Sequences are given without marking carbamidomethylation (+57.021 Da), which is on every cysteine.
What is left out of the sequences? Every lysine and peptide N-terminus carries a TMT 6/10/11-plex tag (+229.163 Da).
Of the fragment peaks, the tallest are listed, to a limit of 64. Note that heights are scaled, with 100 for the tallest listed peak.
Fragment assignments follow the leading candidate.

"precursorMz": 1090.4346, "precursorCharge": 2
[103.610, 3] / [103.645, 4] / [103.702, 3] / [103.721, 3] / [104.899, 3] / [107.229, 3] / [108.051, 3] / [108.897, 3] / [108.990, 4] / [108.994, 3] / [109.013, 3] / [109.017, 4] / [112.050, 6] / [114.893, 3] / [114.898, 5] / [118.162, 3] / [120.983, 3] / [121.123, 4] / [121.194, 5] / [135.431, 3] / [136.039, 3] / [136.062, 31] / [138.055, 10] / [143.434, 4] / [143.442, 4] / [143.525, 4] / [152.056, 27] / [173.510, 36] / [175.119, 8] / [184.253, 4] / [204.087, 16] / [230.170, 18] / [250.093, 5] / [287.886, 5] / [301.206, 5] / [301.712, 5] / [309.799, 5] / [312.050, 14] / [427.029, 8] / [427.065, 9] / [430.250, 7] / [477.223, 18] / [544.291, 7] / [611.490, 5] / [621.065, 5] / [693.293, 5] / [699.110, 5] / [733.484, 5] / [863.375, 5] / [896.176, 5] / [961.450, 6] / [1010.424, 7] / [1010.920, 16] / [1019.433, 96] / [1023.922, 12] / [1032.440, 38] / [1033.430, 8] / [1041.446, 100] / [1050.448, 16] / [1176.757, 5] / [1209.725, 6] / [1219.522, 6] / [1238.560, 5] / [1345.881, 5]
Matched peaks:
  175.119 y1
  477.223 y4
  693.293 y6
  301.206 b1
  430.250 b2
  544.291 b3
  1219.522 b9
  1041.446 p-H3PO4^2
  230.170 cleaved tag
Rank 1: AENSSNEEETS[+79.9663]SEGNMR (75%) or AENSSNEEET[+79.9663]SSEGNMR (20%)
From protein: SPARC-like protein 1 (SPARCL1, Q14515)
Location: 410-426
Measured neutral mass: 2178.855 Da

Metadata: The sample was sourced from Homo sapiens. Experimental condition: material: pituitary tumour tissue; clinical group: non-functioning pituitary tumour; extract: TiO2 phosphopeptide enrichment; tmt channels: non-invasive/non-recurrent (126), invasive (127, 129), recurrent (130); fraction: bRPLC fraction 7. Proteolytic enzyme: trypsin. Instrument = LTQ Orbitrap; fragmentation = HCD.